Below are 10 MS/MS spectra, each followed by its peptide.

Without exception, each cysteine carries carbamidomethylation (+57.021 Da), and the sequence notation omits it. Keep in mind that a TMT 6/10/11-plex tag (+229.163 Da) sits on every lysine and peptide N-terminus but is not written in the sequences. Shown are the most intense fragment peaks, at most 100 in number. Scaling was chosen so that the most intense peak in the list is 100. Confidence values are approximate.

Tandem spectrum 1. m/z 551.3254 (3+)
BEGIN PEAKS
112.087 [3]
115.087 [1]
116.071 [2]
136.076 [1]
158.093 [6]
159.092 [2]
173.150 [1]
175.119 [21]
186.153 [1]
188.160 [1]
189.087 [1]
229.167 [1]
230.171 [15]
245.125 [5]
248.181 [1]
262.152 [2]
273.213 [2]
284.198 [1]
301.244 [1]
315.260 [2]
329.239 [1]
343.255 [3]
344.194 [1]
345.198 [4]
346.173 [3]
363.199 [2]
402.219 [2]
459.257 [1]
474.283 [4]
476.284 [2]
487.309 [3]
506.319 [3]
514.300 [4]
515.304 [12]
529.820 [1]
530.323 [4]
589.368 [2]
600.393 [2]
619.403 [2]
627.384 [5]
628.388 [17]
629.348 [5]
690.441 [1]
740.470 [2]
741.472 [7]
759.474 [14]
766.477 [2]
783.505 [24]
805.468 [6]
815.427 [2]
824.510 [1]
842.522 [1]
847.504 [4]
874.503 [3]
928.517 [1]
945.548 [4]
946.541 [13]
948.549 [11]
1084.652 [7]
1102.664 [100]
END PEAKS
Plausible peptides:
1. LYLADPM[Oxidation]KAR (fairly high)
Theoretical neutral mass: 1650.9533 Da; Bonds covered: 6 of 9; Order not fixed by the main ion series: P6-A9
Labelled peaks: y5-CH4SO = 783.505 | y1 = 175.119 | whole tag = 230.171 | b5 = 805.468 | y1-NH3 = 158.093 | y5 = 847.504 | b2 = 506.319 | b1 = 343.255 | immonium R-NH3 = 112.087 | a1 = 315.260 | b3 = 619.403 | immonium Y = 136.076 | b4 = 690.441

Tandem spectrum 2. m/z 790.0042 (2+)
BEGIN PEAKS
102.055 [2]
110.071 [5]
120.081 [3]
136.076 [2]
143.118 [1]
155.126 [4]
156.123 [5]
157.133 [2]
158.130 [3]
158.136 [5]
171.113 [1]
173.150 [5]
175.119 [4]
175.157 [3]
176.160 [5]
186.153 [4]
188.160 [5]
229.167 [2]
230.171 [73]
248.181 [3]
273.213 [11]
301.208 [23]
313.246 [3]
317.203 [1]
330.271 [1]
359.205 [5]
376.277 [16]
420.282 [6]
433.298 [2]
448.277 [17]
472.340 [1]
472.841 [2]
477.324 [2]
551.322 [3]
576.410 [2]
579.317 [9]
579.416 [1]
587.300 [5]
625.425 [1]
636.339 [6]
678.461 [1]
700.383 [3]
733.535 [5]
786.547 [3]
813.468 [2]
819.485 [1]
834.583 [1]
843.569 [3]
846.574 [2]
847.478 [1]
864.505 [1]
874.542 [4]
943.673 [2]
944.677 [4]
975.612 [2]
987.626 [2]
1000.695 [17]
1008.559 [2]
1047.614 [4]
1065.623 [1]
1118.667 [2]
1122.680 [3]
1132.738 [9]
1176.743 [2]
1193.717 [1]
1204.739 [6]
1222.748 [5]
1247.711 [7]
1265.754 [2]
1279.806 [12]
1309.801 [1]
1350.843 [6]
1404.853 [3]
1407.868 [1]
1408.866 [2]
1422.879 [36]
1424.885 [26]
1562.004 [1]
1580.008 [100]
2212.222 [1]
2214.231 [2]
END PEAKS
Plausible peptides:
1. AFMGPLKK (high)
Theoretical neutral mass: 1577.9936 Da; Bonds covered: 6 of 7; Order not fixed by the main ion series: P5-L6
Labelled peaks: whole tag = 230.171 | b1 = 301.208 | b2 = 448.277 | y5 = 1000.695 | y1 = 376.277 | a1 = 273.213 | b3 = 579.317 | b4 = 636.339 | a2 = 420.282 | y2 = 733.535 | a3 = 551.322 | immonium F = 120.081 | y4 = 943.673 | y4²⁺ = 472.340 | GPLK internal = 625.425

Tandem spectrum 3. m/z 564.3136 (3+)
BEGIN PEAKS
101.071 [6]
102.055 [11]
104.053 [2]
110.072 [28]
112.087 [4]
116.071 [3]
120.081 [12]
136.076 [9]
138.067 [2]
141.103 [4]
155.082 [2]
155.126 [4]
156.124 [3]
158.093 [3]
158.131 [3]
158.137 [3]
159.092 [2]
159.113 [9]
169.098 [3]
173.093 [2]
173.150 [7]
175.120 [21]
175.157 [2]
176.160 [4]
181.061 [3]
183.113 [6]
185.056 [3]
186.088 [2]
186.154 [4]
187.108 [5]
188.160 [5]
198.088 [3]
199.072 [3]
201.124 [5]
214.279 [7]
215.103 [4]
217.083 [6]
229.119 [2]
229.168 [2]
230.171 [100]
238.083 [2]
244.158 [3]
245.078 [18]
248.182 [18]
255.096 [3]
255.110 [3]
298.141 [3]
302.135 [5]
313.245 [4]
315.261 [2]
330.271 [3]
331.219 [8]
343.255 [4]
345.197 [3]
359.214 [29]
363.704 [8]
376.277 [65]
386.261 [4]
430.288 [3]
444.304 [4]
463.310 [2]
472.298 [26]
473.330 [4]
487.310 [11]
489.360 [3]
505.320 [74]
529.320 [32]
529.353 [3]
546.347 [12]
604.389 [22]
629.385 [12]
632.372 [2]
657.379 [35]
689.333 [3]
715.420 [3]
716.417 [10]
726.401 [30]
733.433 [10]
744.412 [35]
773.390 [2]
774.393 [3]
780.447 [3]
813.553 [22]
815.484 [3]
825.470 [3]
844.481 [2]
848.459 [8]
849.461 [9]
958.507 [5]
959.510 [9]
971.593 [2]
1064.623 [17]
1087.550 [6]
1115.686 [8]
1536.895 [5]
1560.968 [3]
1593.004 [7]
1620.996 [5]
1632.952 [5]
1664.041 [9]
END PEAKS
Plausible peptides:
1. EIGQSVDEVEK (high)
Theoretical neutral mass: 1689.9191 Da; Bonds covered: 10 of 10; Order not fixed by the main ion series: none
Labelled peaks: whole tag = 230.171 | y2 = 505.320 | y1 = 376.277 | b4 = 657.379 | b5 = 744.412 | b3 = 529.320 | b5-H2O = 726.401 | b1 = 359.214 | b2 = 472.298 | y3 = 604.389 | DE internal = 245.078 | a4 = 629.385 | y2-H2O = 487.310 | immonium E = 102.055 | a5 = 716.417 | y4 = 733.433 | SV-CO internal = 159.113 | a1 = 331.219 | y5 = 848.459 | DE-CO internal = 217.083 | b8 = 1087.550 | immonium Q = 101.071 | SV internal = 187.108 | b7 = 958.507 | EV-CO internal = 201.124 | SVD internal = 302.135 | VD internal = 215.103 | a2 = 444.304 | SV-H2O internal = 169.098 | GQ-CO internal = 158.093 | y2-H2O²⁺ = 244.158 | y4-H2O = 715.420 | b6-H2O = 825.470 | GQ internal = 186.088 | EV internal = 229.119

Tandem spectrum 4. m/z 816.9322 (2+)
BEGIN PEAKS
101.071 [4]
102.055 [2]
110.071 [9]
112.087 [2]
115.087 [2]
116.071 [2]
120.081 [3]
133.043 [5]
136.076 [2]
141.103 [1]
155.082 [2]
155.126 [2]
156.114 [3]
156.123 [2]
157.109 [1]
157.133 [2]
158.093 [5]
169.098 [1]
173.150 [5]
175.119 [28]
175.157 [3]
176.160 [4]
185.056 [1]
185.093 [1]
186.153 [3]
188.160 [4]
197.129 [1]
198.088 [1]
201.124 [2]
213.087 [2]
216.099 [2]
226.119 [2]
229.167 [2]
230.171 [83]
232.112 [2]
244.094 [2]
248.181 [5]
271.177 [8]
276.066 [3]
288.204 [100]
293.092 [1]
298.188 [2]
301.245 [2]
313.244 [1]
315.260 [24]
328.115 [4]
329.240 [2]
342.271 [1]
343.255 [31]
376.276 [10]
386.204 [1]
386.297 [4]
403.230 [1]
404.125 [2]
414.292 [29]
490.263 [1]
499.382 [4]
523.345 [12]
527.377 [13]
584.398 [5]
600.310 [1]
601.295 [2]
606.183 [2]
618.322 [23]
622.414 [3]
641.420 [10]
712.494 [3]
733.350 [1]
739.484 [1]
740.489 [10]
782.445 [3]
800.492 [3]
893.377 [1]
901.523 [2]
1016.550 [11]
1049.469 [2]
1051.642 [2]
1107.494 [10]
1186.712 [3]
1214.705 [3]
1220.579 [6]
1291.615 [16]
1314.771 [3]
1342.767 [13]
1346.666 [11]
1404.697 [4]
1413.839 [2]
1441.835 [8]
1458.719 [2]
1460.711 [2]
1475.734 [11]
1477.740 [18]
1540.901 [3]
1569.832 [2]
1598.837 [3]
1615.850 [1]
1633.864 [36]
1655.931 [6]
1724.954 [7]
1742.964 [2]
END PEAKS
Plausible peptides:
1. IALGGVCDQSDIR (high)
Theoretical neutral mass: 1631.8504 Da; Bonds covered: 12 of 12; Order not fixed by the main ion series: none
Labelled peaks: y2 = 288.204 | whole tag = 230.171 | b1 = 343.255 | b2 = 414.292 | y1 = 175.119 | a1 = 315.260 | y5 = 618.322 | b3 = 527.377 | b5 = 641.420 | b6 = 740.489 | y2-NH3 = 271.177 | immonium C(cam) = 133.043 | b4 = 584.398 | y1-NH3 = 158.093 | a2 = 386.297 | a3 = 499.382 | immonium Q = 101.071 | a6 = 712.494 | CD internal = 276.066 | QS internal = 216.099 | CDQ internal = 404.125 | immonium R-NH3 = 112.087 | y9 = 1049.469 | DQ internal = 244.094 | y5-NH3 = 601.295 | y3-NH3 = 386.204 | y4 = 490.263 | y1-H2O = 157.109 | y5-H2O = 600.310 | y7 = 893.377 | y3 = 403.230 | y6 = 733.350 | QS-H2O internal = 198.088

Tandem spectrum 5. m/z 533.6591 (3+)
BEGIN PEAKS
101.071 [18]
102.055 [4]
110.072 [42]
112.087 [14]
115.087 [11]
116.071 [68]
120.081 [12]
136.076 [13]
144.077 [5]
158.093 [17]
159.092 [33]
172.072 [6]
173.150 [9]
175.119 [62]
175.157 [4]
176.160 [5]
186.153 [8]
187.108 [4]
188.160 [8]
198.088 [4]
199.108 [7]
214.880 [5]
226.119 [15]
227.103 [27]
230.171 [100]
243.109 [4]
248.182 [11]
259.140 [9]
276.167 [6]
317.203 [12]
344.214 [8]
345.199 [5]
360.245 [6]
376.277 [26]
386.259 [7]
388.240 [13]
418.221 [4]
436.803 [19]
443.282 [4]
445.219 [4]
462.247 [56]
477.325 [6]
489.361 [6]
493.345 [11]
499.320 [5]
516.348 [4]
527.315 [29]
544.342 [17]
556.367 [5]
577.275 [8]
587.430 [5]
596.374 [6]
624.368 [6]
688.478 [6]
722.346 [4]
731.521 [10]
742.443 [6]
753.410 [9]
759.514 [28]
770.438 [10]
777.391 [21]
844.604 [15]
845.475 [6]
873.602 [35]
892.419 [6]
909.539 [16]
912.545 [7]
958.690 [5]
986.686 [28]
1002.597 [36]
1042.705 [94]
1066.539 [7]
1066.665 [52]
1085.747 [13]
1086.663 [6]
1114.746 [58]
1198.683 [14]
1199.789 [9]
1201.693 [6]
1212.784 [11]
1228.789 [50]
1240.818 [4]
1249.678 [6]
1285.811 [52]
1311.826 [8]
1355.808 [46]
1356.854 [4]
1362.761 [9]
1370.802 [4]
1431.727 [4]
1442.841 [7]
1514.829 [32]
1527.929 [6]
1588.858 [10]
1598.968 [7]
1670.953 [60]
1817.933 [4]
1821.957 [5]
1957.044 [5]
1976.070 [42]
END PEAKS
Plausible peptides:
1. KTALLGANGAQP (high)
Theoretical neutral mass: 1597.9557 Da; Bonds covered: 7 of 11; Order not fixed by the main ion series: A7-Q11
Labelled peaks: whole tag = 230.171 | b6 = 1042.705 | y1 = 116.071 | b3 = 759.514 | y2-NH3 = 227.103 | b4²⁺ = 436.803 | immonium Q = 101.071 | y2-H2O = 226.119 | b5²⁺ = 493.345 | a3 = 731.521 | p = 1598.968 | b2 = 688.478 | b1 = 587.430

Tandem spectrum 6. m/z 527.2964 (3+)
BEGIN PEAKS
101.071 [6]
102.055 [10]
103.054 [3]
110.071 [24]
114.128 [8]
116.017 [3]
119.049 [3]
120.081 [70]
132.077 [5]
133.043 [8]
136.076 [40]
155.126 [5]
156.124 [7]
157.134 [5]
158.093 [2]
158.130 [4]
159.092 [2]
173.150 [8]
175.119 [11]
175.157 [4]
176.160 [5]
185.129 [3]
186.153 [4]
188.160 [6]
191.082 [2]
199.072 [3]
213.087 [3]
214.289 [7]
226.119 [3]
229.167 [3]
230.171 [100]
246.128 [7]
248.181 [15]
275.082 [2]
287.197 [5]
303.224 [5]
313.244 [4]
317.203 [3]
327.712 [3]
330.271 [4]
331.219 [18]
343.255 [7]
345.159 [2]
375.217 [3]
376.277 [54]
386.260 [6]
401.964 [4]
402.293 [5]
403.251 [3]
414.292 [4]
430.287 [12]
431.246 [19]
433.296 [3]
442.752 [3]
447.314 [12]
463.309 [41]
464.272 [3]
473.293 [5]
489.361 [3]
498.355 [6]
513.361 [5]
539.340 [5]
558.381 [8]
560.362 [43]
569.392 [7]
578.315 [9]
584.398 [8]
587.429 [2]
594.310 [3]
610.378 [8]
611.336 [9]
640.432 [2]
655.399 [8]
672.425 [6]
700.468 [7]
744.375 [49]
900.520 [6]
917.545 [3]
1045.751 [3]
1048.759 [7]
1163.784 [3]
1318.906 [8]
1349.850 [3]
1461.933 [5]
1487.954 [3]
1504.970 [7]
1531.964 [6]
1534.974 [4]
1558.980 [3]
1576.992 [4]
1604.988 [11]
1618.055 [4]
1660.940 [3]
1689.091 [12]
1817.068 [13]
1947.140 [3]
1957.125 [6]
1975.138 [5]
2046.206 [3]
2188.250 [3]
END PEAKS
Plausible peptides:
1. SNPTDIYPSK (high)
Theoretical neutral mass: 1578.8659 Da; Bonds covered: 6 of 9; Order not fixed by the main ion series: P3-D5, I6-Y7
Labelled peaks: whole tag = 230.171 | y1 = 376.277 | b5 = 744.375 | y3 = 560.362 | y2 = 463.309 | immonium Y = 136.076 | b2 = 431.246 | b4-H2O = 611.336 | b1 = 317.203 | a2 = 403.251

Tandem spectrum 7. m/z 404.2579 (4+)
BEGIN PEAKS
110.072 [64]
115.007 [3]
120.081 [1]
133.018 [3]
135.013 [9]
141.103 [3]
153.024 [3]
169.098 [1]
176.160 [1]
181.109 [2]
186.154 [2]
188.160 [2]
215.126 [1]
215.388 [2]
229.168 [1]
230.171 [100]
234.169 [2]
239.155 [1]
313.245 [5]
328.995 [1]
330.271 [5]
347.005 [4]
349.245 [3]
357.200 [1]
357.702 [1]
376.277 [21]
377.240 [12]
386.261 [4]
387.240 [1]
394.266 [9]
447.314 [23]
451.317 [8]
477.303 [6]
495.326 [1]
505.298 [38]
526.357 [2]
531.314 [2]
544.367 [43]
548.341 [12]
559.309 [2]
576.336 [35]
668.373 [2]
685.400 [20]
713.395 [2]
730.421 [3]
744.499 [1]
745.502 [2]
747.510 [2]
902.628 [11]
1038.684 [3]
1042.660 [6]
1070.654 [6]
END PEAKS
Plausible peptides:
1. FQAHKPAK (high)
Theoretical neutral mass: 1613.0022 Da; Bonds covered: 7 of 7; Order not fixed by the main ion series: none
Labelled peaks: whole tag = 230.171 | immonium H = 110.072 | y3 = 544.367 | b2 = 505.298 | b3 = 576.336 | y2 = 447.314 | y1 = 376.277 | a4 = 685.400 | b1 = 377.240 | a3 = 548.341 | y4²⁺ = 451.317 | a5 = 1042.660 | a2 = 477.303 | b5 = 1070.654 | a1 = 349.245 | y5 = 1038.684 | PA-CO internal = 141.103 | b4 = 713.395 | b3-NH3 = 559.309 | y3-H2O = 526.357 | PA internal = 169.098 | b4²⁺ = 357.200 | HK internal = 495.326 | immonium F = 120.081

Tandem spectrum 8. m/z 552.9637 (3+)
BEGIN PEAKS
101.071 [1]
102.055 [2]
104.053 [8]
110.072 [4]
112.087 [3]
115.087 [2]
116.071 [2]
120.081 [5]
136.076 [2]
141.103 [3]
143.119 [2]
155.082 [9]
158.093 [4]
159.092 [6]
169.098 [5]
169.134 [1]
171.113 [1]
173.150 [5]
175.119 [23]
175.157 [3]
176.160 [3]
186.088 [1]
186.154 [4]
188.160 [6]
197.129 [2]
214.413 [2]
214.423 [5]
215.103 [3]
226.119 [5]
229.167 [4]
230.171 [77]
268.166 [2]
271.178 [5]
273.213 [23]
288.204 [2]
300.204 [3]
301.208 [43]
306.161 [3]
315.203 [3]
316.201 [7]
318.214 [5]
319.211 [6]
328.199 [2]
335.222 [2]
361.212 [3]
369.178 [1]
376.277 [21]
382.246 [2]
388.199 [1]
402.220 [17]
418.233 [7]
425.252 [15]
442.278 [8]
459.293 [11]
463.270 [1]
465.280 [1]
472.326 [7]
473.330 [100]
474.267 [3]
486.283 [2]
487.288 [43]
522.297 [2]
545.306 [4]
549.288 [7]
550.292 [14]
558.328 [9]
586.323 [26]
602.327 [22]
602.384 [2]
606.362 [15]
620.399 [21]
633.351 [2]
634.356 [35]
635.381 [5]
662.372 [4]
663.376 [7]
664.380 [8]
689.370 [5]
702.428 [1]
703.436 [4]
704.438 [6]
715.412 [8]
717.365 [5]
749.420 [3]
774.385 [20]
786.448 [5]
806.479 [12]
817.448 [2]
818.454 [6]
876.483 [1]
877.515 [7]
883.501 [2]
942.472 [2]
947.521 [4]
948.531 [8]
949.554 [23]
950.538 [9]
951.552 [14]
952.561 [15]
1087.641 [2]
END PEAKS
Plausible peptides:
1. MGPAMGPALGAGIER (high)
Theoretical neutral mass: 1655.8690 Da; Bonds covered: 11 of 14; Order not fixed by the main ion series: P3-A4, G12-E14
Labelled peaks: whole tag = 230.171 | a3 = 487.288 | b4 = 586.323 | y1 = 175.119 | y6 = 602.327 | b6 = 774.385 | a4 = 558.328 | y7 = 715.412 | immonium M = 104.053 | b2 = 418.233 | y8 = 786.448 | b5 = 717.365 | a5 = 689.370 | GPA internal = 226.119 | y1-NH3 = 158.093 | y5 = 545.306 | y4 = 474.267 | immonium R-NH3 = 112.087 | b1 = 361.212 | y9 = 883.501 | immonium E = 102.055 | b8 = 942.472 | GAG internal = 186.088

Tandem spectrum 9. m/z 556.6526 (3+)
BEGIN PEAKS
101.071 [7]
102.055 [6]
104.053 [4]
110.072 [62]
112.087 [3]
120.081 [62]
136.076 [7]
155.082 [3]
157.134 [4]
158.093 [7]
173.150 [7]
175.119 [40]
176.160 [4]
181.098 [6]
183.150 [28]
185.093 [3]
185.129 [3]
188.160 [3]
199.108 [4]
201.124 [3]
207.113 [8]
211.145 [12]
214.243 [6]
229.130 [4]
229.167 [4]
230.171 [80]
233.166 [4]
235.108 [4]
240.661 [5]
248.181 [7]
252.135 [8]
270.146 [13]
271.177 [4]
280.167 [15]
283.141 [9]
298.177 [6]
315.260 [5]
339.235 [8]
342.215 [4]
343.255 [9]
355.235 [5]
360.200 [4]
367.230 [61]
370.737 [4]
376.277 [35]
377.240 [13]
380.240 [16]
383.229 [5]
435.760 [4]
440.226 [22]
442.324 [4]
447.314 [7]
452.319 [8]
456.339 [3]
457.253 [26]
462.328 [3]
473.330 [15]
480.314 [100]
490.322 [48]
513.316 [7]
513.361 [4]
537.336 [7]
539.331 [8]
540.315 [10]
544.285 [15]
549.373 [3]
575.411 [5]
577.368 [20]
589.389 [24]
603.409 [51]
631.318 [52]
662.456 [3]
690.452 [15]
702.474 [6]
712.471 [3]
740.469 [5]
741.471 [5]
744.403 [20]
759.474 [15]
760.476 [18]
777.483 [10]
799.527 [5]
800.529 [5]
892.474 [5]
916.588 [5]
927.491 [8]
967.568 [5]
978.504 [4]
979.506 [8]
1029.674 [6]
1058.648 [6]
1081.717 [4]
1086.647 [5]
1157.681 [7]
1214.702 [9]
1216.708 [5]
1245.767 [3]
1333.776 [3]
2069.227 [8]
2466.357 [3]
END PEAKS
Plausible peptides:
1. HLPLSFLSSPGQR (high)
Theoretical neutral mass: 1666.9358 Da; Bonds covered: 11 of 12; Order not fixed by the main ion series: G11-Q12
Labelled peaks: b2 = 480.314 | whole tag = 230.171 | immonium F = 120.081 | immonium H = 110.072 | b1 = 367.230 | y6 = 631.318 | y1 = 175.119 | LP-CO internal = 183.150 | y4 = 457.253 | y4-NH3 = 440.226 | b3 = 577.368 | y7 = 744.403 | b5-H2O²⁺ = 380.240 | PLS-H2O internal = 280.167 | b5-H2O = 759.474 | y5 = 544.285 | b4 = 690.452 | LP internal = 211.145 | b5 = 777.483 | PGQ internal = 283.141 | SF-CO internal = 207.113 | a1 = 339.235 | a2 = 452.319 | immonium Q = 101.071 | y1-NH3 = 158.093 | PLS internal = 298.177 | b2²⁺ = 240.661 | y9 = 978.504 | y3 = 360.200 | y4²⁺ = 229.130 | SF internal = 235.108 | PG internal = 155.082 | LS internal = 201.124 | immonium R-NH3 = 112.087 | a4 = 662.456 | a3 = 549.373 | SP internal = 185.093

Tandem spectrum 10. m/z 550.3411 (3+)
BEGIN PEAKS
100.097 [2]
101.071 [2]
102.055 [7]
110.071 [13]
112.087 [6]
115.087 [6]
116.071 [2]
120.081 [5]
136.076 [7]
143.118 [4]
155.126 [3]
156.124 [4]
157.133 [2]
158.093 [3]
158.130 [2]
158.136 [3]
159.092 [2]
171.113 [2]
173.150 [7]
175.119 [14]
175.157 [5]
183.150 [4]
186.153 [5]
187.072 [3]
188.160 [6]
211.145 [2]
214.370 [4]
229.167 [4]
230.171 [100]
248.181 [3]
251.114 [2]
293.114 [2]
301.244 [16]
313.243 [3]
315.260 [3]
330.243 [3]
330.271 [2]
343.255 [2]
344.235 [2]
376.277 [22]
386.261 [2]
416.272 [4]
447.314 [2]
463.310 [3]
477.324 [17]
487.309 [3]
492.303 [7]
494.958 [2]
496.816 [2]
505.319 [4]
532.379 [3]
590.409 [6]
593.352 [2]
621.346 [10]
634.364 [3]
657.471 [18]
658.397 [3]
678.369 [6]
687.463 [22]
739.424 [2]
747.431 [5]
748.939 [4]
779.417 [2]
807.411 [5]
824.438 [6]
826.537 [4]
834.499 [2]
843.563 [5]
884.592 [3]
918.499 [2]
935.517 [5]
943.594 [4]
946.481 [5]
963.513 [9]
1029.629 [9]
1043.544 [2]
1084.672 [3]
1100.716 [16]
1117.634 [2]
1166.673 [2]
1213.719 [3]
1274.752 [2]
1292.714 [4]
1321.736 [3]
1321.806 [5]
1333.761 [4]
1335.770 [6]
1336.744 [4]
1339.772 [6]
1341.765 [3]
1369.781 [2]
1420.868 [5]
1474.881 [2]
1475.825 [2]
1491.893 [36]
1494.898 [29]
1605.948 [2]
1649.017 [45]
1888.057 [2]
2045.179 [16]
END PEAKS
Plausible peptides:
1. VSLEKEEK (fairly high)
Theoretical neutral mass: 1648.0016 Da; Bonds covered: 5 of 7; Order not fixed by the main ion series: V1-S2, L3-E4
Labelled peaks: whole tag = 230.171 | p = 1649.017 | y1 = 376.277 | a1 = 301.244 | immonium E = 102.055 | y2 = 505.319 | b2 = 416.272 | b4 = 658.397 | y2-H2O = 487.309 | y3 = 634.364

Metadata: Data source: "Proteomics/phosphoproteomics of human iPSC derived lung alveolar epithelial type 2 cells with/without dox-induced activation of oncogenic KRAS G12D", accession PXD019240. Organism of origin: Homo sapiens. The protease here was trypsin. Data were collected on Q Exactive HF-X. Processing: isotope clusters collapsed and converted to charge 1; other peaks left as measured.